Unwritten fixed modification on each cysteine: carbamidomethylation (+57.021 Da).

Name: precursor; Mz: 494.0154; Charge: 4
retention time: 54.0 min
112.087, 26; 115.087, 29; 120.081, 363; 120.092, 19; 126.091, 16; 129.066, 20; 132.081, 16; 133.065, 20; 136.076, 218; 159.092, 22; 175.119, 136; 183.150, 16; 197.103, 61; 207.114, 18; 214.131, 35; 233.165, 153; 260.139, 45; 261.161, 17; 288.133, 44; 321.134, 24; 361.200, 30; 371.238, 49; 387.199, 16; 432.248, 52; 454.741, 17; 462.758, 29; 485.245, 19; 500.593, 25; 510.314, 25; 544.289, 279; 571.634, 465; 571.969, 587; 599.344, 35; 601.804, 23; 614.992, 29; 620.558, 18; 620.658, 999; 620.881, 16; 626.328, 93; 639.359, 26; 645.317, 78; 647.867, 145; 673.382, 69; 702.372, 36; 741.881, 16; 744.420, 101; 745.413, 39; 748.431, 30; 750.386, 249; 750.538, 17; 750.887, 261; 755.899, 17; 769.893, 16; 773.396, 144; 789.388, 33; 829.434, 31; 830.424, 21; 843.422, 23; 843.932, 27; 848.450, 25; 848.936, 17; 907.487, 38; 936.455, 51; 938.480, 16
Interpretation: LFGRPLSDYYAYRPVR (99%)
Mods: none; Elemental formula: C93H137N25O23; Backbone bonds with an ion: 9 of 15; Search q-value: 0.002; From protein: GDH/6PGL endoplasmic bifunctional protein (H6pd, Q8CFX1); Protein positions: 436-451; Taxon: Mus musculus; Measured neutral mass: 1972.032 Da; Stretches of unproven order: G3-R4, P5-L6, Y10-R13, P14-V15
Labelled peaks: 620.658 y15 3+ | 571.969 y14 3+ 13C | 571.634 y14 3+ | 120.081 immonium F | 544.289 y8 2+ | 750.887 y12 2+ 13C | 750.386 y12 2+ | 136.076 immonium Y | 233.165 a2 | 175.119 y1 | 744.420 y6-NH3 | 645.317 y10 2+ | 673.382 y5-NH3 | 371.238 y3 | 907.487 y7-NH3 | 214.131 GR internal | 361.200 FGR internal | 462.758 y7 2+ | 112.087 immonium R-NH3 | 510.314 y4-NH3 | 500.593 y12 3+ | 601.804 y9 2+ | 261.161 b2

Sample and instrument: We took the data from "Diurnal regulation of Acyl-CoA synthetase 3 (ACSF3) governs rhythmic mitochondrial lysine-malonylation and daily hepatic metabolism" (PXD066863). The sample originates from Mus musculus. Recorded for this sample: material: liver; genotype: Acsf3 knockdown (sh-Acsf3); time: 21 hour; extract: anti-malonyl-lysine antibody enrichment; spike-in: heavy SILAC liver reference mix. Enzymatic digestion was performed using trypsin. Tandem mass spectra were obtained on Orbitrap Exploris 480 by means of HCD fragmentation.